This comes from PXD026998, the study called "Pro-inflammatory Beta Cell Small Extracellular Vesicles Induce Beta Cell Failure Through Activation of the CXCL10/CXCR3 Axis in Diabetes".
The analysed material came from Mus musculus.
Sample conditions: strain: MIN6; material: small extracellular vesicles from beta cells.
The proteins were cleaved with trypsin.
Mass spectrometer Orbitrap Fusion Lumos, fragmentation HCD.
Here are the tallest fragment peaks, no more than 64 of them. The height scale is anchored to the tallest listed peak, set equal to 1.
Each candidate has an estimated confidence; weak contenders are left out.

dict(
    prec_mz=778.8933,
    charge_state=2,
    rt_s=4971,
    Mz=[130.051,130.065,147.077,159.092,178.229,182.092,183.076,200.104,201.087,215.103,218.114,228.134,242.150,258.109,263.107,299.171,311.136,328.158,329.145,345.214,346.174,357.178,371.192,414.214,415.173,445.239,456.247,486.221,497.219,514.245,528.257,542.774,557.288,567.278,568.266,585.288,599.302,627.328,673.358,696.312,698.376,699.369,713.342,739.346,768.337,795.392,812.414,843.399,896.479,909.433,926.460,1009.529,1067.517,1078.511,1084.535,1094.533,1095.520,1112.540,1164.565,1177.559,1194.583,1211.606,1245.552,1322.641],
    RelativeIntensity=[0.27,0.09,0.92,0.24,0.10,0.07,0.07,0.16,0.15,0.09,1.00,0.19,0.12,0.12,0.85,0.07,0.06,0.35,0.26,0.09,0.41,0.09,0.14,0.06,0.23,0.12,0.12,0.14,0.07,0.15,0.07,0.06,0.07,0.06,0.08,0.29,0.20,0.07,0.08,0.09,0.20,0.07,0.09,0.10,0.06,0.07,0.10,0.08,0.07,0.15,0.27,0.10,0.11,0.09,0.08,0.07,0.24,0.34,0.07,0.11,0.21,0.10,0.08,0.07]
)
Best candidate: VDLQEINNWVQAQ
ID confidence: 0.99
Also possible: none
Monoisotopic mass: 1555.7631 Da
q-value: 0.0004
Cleavage: one end was not made by the enzyme
Assignments:
m/z 147.08: y1+ +Q
m/z 218.11: y2+ +A
m/z 346.17: y3+ +Q
m/z 445.24: y4+ +V
m/z 215.10: b2+ +VD
m/z 456.25: b4+ +LQ
m/z 585.29: b5+ +E
m/z 698.38: b6+ +I
m/z 812.41: b7+ +N
m/z 926.46: b8+ +N
m/z 1112.54: b9+ +W
m/z 1211.61: b10+ +V
m/z 130.05: y1-NH3+
m/z 200.10: y2-H2O+
m/z 201.09: y2-NH3+
m/z 329.15: y3-NH3+
m/z 567.28: b5-H2O+
m/z 568.27: b5-NH3+
m/z 795.39: b7-NH3+
m/z 909.43: b8-NH3+
m/z 1094.53: b9-H2O+
m/z 1095.52: b9-NH3+
m/z 1194.58: b10-NH3+
m/z 1322.64: b11-NH3+
m/z 228.13: int IN
m/z 242.15: int LQ
m/z 258.11: int QE
m/z 299.17: int VQA
m/z 357.18: int DLQ
m/z 371.19: int LQE
m/z 414.21: int WVQ
m/z 415.17: int NNW
m/z 486.22: int DLQE
m/z 514.25: int NNWV
m/z 528.26: int INNW
m/z 159.09: imm. W